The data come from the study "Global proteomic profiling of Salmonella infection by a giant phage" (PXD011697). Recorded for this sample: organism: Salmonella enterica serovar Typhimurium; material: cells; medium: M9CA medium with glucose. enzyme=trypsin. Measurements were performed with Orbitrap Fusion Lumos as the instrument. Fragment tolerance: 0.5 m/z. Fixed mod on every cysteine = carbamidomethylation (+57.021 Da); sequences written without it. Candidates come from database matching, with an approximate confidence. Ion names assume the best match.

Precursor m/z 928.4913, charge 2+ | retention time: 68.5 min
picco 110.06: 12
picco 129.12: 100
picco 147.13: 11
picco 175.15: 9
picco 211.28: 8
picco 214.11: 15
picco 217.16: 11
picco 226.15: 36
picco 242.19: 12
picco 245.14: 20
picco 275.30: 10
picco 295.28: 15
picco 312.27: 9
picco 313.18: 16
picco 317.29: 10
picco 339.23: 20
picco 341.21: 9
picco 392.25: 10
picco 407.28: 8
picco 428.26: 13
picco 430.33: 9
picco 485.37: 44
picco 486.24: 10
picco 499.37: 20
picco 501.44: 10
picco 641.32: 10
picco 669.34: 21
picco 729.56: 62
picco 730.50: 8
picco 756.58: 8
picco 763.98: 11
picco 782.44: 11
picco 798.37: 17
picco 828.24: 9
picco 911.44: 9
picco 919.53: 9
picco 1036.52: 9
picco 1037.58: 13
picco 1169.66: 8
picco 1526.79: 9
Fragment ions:
- y1-H2O, 129.12
- y6, 729.56
- y4, 485.37
- b3-NH3, 313.18
- y12²⁺, 763.98
- y1, 147.13
- y4 M+1, 486.24
- y2, 275.30
- parent-H2O²⁺, 919.53
- y12, 1526.79
- b3-H2O, 312.27
- y13²⁺, 828.24
- y6 M+1, 730.50
Candidate: SNKPFFYQDPFPLKK
Match confidence: 90%
Not ruled out: -
Mods: none
Molecular formula: C91H130N20O22
Theoretical neutral mass: 1854.9669 Da
Matched intensity: 47%
Backbone bonds with an ion: 6 of 14
Precursor neutral mass: 1854.968 Da
Residues whose order the peaks leave open: S1-N2, P4-D9, P10-F11, P12-L13